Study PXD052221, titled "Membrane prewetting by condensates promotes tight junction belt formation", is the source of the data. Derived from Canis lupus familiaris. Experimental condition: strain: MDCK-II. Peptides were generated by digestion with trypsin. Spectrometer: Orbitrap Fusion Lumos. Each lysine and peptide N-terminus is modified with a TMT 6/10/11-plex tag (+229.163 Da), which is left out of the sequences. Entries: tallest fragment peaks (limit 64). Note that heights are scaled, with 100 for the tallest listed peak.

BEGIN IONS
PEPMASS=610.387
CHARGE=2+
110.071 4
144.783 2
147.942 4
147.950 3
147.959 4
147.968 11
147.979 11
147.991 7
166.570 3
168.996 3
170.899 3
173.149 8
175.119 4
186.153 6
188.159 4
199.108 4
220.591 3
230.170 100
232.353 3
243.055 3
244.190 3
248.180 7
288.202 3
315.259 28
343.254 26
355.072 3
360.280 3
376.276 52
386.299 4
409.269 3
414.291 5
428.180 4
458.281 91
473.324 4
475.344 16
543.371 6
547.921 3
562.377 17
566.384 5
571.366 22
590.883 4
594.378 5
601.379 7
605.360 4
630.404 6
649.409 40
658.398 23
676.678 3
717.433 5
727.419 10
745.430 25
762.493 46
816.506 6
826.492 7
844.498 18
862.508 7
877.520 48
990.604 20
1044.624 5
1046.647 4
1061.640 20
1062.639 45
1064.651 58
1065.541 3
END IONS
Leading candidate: IDISSVK, probability 0.50; or LDLSSVK, probability 0.50
The I/L forms fit the peaks equally well.
Peak assignments, taking the likeliest candidate: 376.276 [y1] | 475.344 [y2] | 562.377 [y3] | 649.409 [y4] | 762.493 [y5] | 877.520 [y6] | 343.254 [b1] | 458.281 [b2] | 571.366 [b3] | 658.398 [b4] | 745.430 [b5] | 844.498 [b6] | 727.419 [b5-18] | 826.492 [b6-18] | 315.259 [a1] | 543.371 [a3] | 630.404 [a4] | 717.433 [a5] | 816.506 [a6] | 601.379 [p-18^2+] | 230.170 [whole tag]